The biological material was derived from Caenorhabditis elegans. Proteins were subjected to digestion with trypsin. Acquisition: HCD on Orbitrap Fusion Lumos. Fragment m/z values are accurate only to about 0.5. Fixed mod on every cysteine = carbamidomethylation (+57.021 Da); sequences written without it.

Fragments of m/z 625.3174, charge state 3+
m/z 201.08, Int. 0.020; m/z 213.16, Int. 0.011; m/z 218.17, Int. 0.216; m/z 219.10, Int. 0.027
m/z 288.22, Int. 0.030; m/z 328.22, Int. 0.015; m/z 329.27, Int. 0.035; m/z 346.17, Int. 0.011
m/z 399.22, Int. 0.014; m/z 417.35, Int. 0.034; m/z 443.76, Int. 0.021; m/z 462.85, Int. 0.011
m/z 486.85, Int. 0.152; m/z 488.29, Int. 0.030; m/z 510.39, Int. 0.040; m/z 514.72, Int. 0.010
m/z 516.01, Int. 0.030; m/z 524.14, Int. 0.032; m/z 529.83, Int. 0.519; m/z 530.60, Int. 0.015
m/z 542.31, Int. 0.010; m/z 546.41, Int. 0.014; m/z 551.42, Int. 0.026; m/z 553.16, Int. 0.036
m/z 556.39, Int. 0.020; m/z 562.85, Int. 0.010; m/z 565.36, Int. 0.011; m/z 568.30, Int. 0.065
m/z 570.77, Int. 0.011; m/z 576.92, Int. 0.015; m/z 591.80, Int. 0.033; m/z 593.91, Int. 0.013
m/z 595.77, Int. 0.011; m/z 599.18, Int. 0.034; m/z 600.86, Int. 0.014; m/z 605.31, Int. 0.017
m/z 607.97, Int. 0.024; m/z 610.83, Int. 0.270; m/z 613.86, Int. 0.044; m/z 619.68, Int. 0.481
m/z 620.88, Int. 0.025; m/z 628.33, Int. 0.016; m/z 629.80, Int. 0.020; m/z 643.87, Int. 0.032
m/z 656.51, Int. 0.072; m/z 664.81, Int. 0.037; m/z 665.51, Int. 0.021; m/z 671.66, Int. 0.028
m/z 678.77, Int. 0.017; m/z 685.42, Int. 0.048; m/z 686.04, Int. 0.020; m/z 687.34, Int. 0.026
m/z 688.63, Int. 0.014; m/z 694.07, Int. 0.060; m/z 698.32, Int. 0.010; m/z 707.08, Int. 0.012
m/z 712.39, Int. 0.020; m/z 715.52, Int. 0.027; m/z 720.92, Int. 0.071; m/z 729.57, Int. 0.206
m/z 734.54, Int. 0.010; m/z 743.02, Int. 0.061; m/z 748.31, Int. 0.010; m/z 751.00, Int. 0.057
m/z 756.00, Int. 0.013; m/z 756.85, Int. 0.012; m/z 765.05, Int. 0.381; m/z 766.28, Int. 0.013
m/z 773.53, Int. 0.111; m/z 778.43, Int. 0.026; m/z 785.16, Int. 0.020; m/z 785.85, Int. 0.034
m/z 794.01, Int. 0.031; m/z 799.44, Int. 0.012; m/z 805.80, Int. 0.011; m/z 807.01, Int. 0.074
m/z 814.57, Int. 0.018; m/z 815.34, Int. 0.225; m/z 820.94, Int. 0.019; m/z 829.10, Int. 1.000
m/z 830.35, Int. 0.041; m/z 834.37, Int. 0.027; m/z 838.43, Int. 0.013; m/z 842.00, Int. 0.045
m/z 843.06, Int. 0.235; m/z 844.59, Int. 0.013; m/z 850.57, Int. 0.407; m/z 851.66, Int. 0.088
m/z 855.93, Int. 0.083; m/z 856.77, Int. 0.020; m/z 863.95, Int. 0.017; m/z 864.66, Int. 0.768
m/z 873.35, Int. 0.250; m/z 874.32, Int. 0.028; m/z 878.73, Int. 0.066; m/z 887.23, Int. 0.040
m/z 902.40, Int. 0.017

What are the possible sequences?
TADEEARERQTVAAQAK (near certain)

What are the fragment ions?
218.17 -> y2; 288.22 -> b3; 488.29 -> y5; 529.83 -> b9++ or y14+++; 551.42 -> y10++; 599.18 -> b6-H2O; 619.68 -> precursor-H2O+++; 729.57 -> y13++ or b13++; 765.05 -> b14++; 773.53 -> b7; 794.01 -> y14++; 829.10 -> b15++; 864.66 -> b16++

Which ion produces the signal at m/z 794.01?
Ion y14++ is the peak at m/z 794.01: the last 14 residues (EEARERQTVAAQAK), charge 2+.

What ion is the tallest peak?
m/z: 829.10 | Ion: b15++ | Description: the first 15 residues (TADEEARERQTVAAQ), charge 2+